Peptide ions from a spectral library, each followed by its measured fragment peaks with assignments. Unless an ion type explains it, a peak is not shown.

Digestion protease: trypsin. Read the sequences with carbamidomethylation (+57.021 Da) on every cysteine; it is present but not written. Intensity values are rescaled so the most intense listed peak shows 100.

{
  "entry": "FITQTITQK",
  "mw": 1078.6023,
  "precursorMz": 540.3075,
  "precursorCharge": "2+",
  "ms2": [[233.166,100,"a2"],[120.083,91,"F immonium"],[376.218,46,"y3"],[819.464,24,"y7"],[331.159,21,"internal TQT"],[258.149,18,"y2-NH3"],[147.115,14,"y1"],[489.302,12,"y4"],[257.160,12,"y2-H2O"],[590.356,11,"y5"],[261.163,11,"b2"],[801.440,9,"y7-H2O"],[275.170,9,"y2"],[444.245,7,"internal ITQT"],[701.383,7,"y6-NH3"],[359.195,5,"y3-NH3"],[362.205,5,"b3"],[573.307,4,"b5-H2O"],[344.200,4,"b3-H2O"],[572.335,4,"y5-H2O"],[700.392,4,"y6-H2O"]]
}
Confidence: confident

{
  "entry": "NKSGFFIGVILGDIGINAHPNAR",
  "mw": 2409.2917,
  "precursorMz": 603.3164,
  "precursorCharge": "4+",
  "ms2": [[779.381,100,"y7"],[1063.574,95,"b10"],[949.482,92,"y9"],[950.498,85,"b9"],[674.351,77,"y13²⁺"],[1062.577,63,"y10"],[1460.788,45,"y14"],[851.440,44,"b8"],[892.478,41,"y8"],[665.353,37,"y6"],[674.873,36,"b13²⁺"],[457.255,32,"y4"],[932.475,32,"y9-NH3"],[120.079,32,"F immonium"],[681.337,32,"b6"],[762.359,25,"y7-NH3"],[609.312,25,"y12-NH3²⁺"],[808.947,22,"y16²⁺"],[390.199,21,"y7²⁺"],[399.224,20,"internal ILGD"],[426.217,20,"b8²⁺"],[1234.646,17,"y12"],[1347.721,17,"y13"]]
}
Confidence: confident

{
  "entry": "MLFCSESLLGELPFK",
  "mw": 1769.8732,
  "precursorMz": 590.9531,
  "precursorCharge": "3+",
  "ms2": [[690.373,100,"y6"],[803.456,33,"y7"],[690.351,12,"y12²⁺"],[855.322,9,"b7"],[294.180,6,"y2"],[633.369,5,"y5"],[837.319,5,"b7-H2O"],[940.428,5,"a8"],[950.410,5,"b8-H2O"],[968.419,5,"b8"],[768.306,5,"b6"],[1003.592,3,"y9"],[621.246,2,"b5-H2O"],[916.560,2,"y8"],[616.331,2,"y5-NH3"],[740.312,2,"a6"]]
}
Confidence: confident